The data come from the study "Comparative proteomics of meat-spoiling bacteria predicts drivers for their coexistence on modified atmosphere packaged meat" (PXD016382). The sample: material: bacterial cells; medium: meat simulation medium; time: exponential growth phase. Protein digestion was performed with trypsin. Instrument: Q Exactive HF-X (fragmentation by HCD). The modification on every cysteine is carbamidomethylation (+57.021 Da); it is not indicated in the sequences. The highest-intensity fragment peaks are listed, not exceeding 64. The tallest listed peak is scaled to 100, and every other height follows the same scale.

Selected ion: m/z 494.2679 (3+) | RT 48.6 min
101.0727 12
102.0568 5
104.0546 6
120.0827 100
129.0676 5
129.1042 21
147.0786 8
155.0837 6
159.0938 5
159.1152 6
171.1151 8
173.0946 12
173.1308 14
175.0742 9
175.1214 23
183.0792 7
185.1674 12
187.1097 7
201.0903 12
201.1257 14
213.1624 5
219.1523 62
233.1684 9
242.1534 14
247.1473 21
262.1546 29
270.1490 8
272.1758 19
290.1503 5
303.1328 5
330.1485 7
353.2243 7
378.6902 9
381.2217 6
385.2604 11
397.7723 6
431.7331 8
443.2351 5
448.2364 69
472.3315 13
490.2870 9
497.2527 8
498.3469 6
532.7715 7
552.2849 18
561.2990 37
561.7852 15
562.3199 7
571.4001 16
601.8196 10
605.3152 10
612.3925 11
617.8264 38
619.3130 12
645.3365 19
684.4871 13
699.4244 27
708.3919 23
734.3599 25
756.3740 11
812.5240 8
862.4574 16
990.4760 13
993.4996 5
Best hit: FVIGAMKEDAMLR, 0.99
Chemical formula: C65H109N17O18S2; Monoisotopic mass: 1479.7578 Da; Precursor mass error: +16.2 ppm; Bond coverage: 8 of 12; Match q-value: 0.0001; Organism: Carnobacterium divergens; Neutral mass: 1479.782 Da
What each peak is:
101.0727 12 none
102.0568 5 imm E
104.0546 6 imm M
120.0827 100 imm F
129.0676 5 none
129.1042 21 none
147.0786 8 none
155.0837 6 none
159.0938 5 none
159.1152 6 none
171.1151 8 none
173.0946 12 none
173.1308 14 none
175.0742 9 none
175.1214 23 y1
183.0792 7 none
185.1674 12 none
187.1097 7 none
201.0903 12 none
201.1257 14 none
213.1624 5 none
219.1523 62 a2
233.1684 9 none
242.1534 14 internal-IGA
247.1473 21 b2
262.1546 29 none
270.1490 8 none
272.1758 19 none
290.1503 5 none
303.1328 5 none
330.1485 7 none
353.2243 7 none
378.6902 9 none
381.2217 6 none
385.2604 11 none
397.7723 6 none
431.7331 8 y7^2
443.2351 5 none
448.2364 69 none
472.3315 13 none
490.2870 9 y4
497.2527 8 y8^2
498.3469 6 none
532.7715 7 y9^2
552.2849 18 none
561.2990 37 none
561.7852 15 none
562.3199 7 none
571.4001 16 none
601.8196 10 none
605.3152 10 y5
612.3925 11 none
617.8264 38 y11^2
619.3130 12 none
645.3365 19 none
684.4871 13 none
699.4244 27 none
708.3919 23 none
734.3599 25 y6
756.3740 11 none
812.5240 8 none
862.4574 16 y7
990.4760 13 none
993.4996 5 y8
Another precursor seems to contribute: SSLSNLIPR [z=2] - b2 (175.0742), y2 (272.1758), y3 (385.2604), y4 (498.3469), y5 (612.3925), y6 (699.4244)